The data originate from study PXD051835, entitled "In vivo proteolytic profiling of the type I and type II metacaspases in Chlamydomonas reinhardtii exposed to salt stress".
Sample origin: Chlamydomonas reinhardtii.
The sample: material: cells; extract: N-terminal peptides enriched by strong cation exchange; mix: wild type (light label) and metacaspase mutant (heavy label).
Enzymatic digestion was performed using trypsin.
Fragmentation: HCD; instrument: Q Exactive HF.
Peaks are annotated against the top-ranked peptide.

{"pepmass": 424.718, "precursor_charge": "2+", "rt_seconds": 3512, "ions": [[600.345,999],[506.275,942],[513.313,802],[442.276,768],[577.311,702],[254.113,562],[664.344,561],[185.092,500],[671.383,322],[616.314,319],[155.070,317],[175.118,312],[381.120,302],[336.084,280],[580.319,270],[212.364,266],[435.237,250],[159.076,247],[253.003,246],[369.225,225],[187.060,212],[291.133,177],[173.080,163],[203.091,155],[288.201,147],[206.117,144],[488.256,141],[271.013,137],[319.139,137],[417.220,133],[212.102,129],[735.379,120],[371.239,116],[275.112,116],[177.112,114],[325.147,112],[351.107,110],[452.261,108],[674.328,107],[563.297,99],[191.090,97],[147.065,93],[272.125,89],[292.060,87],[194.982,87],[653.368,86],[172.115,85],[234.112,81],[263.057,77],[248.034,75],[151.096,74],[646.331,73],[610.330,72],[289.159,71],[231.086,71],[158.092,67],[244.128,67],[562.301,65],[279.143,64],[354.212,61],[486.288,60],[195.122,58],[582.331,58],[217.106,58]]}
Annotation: 175.118 y1, 288.201 y2, 435.237 y3, 506.275 y4, 577.311 y5, 289.159 y5(2+), 664.344 y6, 735.379 y7, 185.092 b2, 272.125 b3, 158.092 y1-NH3, 371.239 y3-CH4SO, 442.276 y4-CH4SO, 513.313 y5-CH4SO, 600.345 y6-CH4SO, 646.331 y6-H2O, 671.383 y7-CH4SO, 254.113 b3-H2O, 325.147 b4-H2O, 244.128 a3
Proposed sequence: [Acetyl]-AASAAM[Oxidation]LR, secure
Formula: C34H61N11O12S | Calculated mass: 847.4222 Da | Explained intensity: 56% | Cleavages seen: 7 of 7 | Protein match: Uncharacterized protein (CHLRE_12g515450v5, A8JHW4) | Measured neutral mass: 847.421 Da | Residues whose order the peaks leave open: none